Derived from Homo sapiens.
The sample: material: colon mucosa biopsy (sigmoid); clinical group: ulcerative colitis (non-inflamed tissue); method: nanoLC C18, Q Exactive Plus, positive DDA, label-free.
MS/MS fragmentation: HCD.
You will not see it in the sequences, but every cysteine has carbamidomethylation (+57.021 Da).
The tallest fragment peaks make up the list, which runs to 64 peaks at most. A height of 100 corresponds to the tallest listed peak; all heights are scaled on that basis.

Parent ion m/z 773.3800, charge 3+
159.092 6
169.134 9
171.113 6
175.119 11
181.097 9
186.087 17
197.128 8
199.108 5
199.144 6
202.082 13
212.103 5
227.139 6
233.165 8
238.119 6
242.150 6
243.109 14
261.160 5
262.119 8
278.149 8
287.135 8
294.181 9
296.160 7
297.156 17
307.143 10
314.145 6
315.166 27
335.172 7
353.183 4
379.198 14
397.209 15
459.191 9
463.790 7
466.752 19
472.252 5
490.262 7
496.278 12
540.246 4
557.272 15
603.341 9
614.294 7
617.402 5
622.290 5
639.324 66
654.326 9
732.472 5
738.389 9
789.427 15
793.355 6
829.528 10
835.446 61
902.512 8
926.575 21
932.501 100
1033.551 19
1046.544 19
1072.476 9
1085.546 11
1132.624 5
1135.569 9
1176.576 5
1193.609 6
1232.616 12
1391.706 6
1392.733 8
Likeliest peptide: NSLPTMEGPPTFNPPVPYFGR [0.99]
Mods: none | Formula: C107H156N26O30S | Theoretical neutral mass: 2317.1201 Da | Share of listed intensity explained: 59% | Protein's organism: Homo sapiens | Observed mass: 2317.118 Da
Ion assignments:
159.092 6 unknown
169.134 9 internal PV-CO
171.113 6 internal PT-CO
175.119 11 y1
181.097 9 internal PT-H2O
186.087 17 unknown
197.128 8 internal PV
199.108 5 internal PT
199.144 6 unknown
202.082 13 b2
212.103 5 internal NP
227.139 6 unknown
233.165 8 unknown
238.119 6 unknown
242.150 6 unknown
243.109 14 unknown
261.160 5 unknown
262.119 8 internal FN
278.149 8 internal PPT-H2O
287.135 8 unknown
294.181 9 internal PPV
296.160 7 internal PPT
297.156 17 b3-H2O
307.143 10 unknown
314.145 6 unknown
315.166 27 b3
335.172 7 unknown
353.183 4 internal GPPT
379.198 14 unknown
397.209 15 unknown
459.191 9 internal PTME
463.790 7 unknown
466.752 19 y8++
472.252 5 unknown
490.262 7 unknown
496.278 12 unknown
540.246 4 unknown
557.272 15 internal PPTFN
603.341 9 unknown
614.294 7 unknown
617.402 5 unknown
622.290 5 y5-NH3
639.324 66 y5
654.326 9 internal PPTFNP
732.472 5 unknown
738.389 9 y6
789.427 15 unknown
793.355 6 unknown
829.528 10 unknown
835.446 61 y7
902.512 8 unknown
926.575 21 unknown
932.501 100 y8
1033.551 19 unknown
1046.544 19 y9
1072.476 9 unknown
1085.546 11 unknown
1132.624 5 unknown
1135.569 9 unknown
1176.576 5 y10-NH3
1193.609 6 y10
1232.616 12 unknown
1391.706 6 y12
1392.733 8 unknown